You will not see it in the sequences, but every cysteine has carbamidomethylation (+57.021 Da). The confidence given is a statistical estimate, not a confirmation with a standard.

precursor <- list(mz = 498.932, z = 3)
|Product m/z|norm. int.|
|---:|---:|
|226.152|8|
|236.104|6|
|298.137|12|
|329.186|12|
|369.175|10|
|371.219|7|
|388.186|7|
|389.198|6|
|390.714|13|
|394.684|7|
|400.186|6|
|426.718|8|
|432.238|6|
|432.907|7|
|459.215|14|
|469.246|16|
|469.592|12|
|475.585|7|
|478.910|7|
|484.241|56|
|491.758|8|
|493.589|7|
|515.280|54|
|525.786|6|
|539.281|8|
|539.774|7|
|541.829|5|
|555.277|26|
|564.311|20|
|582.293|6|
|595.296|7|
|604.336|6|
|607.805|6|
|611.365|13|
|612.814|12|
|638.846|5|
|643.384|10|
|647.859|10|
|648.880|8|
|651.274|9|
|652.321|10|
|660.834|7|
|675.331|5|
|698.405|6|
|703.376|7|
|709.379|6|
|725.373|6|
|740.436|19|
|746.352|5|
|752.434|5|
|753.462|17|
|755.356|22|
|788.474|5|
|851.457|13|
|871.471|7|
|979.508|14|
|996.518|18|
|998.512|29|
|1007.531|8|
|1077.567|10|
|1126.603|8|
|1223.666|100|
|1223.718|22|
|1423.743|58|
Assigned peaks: 515.280 (y5) | 643.384 (y6) | 740.436 (y7) | 998.512 (y9) | 1126.603 (y10) | 1223.666 (y11) | 647.859 (y12^2+) | 432.238 (y12^3+) | 1423.743 (y13) | 369.175 (b4) | 755.356 (b7) | 1077.567 (b10) | 539.281 (b10^2+) | 329.186 (y3-H2O) | 851.457 (y8-H2O) | 426.718 (y8-NH3^2+) | 638.846 (y12-H2O^2+) | 703.376 (y13-H2O^2+) | 484.241 (int. PKEE)
Possible sequences: {"AEAPKEEPKPAEAK": "99%"}
Formula: C65H107N17O23; Calculated mass: 1493.7726 Da; Matched intensity: 51%; Bonds covered: 9 of 13; Organism: Brucella abortus

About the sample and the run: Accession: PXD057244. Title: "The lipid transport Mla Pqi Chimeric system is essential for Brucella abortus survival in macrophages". The analysed material came from Brucella abortus. Recorded for this sample: material: cell lysate; extract: Strep-tag affinity pull-down of MpcA (MagStrep XT beads). Digestion of the proteins employed trypsin. MS instrument: timsTOF Pro.